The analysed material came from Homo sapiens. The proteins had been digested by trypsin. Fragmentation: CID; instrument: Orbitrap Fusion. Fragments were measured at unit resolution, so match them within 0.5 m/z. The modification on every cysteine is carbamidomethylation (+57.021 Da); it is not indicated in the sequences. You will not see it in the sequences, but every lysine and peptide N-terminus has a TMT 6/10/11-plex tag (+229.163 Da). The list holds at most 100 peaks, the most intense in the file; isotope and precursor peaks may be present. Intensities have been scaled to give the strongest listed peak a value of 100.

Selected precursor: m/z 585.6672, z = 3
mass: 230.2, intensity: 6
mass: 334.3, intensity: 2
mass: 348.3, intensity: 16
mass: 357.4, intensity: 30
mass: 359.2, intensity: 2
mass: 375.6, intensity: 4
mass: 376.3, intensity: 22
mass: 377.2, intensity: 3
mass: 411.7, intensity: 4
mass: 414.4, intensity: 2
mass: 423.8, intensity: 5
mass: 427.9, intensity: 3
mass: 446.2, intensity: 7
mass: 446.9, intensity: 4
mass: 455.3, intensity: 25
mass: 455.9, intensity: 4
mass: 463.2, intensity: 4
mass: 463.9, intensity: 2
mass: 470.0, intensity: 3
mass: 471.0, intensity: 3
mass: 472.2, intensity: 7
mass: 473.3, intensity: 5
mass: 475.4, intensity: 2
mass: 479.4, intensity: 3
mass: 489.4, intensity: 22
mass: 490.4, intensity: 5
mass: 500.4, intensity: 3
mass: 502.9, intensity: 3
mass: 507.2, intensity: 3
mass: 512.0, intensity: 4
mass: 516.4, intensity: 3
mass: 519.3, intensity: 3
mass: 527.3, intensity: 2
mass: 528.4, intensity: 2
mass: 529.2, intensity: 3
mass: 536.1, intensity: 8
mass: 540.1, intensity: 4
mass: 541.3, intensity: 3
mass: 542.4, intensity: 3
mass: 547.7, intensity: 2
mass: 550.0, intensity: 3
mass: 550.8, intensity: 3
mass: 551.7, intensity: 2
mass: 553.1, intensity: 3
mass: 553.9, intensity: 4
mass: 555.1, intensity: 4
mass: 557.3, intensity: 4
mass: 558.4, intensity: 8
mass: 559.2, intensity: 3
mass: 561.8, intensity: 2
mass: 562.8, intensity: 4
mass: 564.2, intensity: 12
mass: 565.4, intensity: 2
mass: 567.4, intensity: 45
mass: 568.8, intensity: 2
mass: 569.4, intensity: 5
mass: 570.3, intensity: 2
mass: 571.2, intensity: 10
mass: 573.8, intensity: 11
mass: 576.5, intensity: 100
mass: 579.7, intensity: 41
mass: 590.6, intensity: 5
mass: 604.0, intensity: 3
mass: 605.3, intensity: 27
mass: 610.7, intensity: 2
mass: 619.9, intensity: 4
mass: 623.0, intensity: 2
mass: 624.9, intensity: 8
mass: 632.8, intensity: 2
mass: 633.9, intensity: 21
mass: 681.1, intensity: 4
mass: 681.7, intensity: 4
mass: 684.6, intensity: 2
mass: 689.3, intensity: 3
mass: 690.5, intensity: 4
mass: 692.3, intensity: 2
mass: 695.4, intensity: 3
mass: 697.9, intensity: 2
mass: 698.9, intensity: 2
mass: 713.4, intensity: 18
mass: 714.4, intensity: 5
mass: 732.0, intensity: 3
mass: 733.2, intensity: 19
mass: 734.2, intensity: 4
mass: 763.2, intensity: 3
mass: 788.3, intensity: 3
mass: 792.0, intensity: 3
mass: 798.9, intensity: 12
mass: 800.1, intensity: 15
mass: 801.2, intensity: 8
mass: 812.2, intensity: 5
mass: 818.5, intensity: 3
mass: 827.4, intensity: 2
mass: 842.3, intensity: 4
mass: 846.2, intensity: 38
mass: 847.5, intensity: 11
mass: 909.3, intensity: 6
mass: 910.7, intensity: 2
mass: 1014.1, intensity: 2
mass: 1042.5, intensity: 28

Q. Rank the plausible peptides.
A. EMDQLPVHSIK 0.99

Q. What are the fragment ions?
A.
y4++	357.4
y1	376.3
y1 iso1	377.2
y6++	455.3
y2	489.4
y3	576.5
prec-H2O+++	579.7
b3	605.3
y4	713.4
y4 iso1	714.4
b4	733.2
b4 iso1	734.2
b5	846.2
b7	1042.5

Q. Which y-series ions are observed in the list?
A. y1, y2, y3, y4 and y6.

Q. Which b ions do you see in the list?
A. b3, b4, b5 and b7.

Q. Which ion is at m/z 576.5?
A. m/z 576.5 = y3; the last 3 residues (SIK), charge 1+.